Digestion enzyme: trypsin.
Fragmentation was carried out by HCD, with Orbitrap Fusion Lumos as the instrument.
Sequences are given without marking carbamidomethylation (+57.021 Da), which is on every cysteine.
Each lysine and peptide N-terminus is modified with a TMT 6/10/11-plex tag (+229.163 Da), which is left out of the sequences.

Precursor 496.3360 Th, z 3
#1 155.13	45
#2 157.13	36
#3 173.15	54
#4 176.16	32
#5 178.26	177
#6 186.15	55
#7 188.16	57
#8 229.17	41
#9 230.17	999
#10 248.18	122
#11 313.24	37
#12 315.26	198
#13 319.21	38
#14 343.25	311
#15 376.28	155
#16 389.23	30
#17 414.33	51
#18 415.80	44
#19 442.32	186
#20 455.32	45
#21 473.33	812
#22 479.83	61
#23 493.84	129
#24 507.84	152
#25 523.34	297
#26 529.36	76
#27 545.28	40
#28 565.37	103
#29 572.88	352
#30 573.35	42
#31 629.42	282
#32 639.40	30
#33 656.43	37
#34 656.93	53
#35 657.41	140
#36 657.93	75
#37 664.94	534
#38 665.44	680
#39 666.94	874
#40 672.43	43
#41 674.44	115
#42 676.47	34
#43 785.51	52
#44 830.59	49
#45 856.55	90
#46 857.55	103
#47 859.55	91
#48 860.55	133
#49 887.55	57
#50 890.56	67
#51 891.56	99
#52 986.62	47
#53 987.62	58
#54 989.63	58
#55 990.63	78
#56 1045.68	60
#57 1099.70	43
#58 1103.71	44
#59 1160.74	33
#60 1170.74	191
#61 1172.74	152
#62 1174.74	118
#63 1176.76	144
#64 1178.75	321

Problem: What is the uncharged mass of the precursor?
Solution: 1485.986 Da, calculated as (m/z − 1.00728) × 3.

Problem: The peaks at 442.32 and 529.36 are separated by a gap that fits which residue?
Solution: They sit 87.04 apart, and that matches serine (S) (residue mass 87.03).

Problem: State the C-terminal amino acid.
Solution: K = lysine.

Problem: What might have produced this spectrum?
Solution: LVSQKPK (99%)

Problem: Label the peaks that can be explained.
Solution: 376.28 is y1; 473.33 is y2; 830.59 is y3; 415.80 is y3^2+; 479.83 is y4^2+; 1045.68 is y5; 523.34 is y5^2+; 572.88 is y6^2+; 343.25 is b1; 442.32 is b2; 529.36 is b3; 657.41 is b4; 507.84 is b5^2+; 455.32 is y2-18; 639.40 is b4-18; 315.26 is a1; 414.33 is a2; 629.42 is a4; 573.35 is internal-SQK; 672.43 is internal-VSQK; 230.17 is tag ion